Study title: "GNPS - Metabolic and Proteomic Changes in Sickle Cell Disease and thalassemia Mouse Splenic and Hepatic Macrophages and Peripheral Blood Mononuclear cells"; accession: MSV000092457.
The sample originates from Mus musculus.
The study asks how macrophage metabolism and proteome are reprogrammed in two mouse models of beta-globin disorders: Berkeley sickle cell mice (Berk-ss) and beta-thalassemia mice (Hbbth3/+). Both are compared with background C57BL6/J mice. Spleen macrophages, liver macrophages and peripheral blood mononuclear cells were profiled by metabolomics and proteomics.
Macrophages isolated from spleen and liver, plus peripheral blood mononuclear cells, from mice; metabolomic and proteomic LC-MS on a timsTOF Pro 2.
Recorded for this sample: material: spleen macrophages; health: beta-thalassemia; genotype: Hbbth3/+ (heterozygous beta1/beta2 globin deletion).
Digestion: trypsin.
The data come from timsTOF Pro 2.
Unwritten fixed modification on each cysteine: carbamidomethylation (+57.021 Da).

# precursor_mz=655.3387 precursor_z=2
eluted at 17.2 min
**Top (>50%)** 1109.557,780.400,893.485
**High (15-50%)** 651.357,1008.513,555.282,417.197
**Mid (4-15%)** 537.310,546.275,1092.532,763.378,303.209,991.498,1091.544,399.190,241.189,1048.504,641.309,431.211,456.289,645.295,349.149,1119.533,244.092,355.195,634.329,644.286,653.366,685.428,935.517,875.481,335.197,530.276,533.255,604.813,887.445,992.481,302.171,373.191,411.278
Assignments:
y2 +KR	303.209
y4 +AY	537.310
y5 +N	651.357
y6 +E	780.400
y7 +L	893.485
y8 +D	1008.513
y9 +T	1109.557
y9++	555.282
y10++ +V	604.813
b3 +TVT	302.171
b4 +D	417.197
b5 +L	530.276
y5-NH3	634.329
y6-NH3	763.378
y7-H2O	875.481
y8-NH3	991.498
y9-H2O	1091.544
y9-NH3	1092.532
y9-H2O++	546.275
b4-H2O	399.190
b6-H2O	641.309
EN internal	244.092
NAY internal	349.149
Candidates, best first: {"TVTDLENAYKR": "firm, 99%"}
PTMs: none | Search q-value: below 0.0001 | From protein: Beta-hexosaminidase subunit beta (Hexb, P20060) | Species: Mus musculus | Measured neutral mass: 1308.663 Da | Residues the ladder does not order: A8-Y9, K10-R11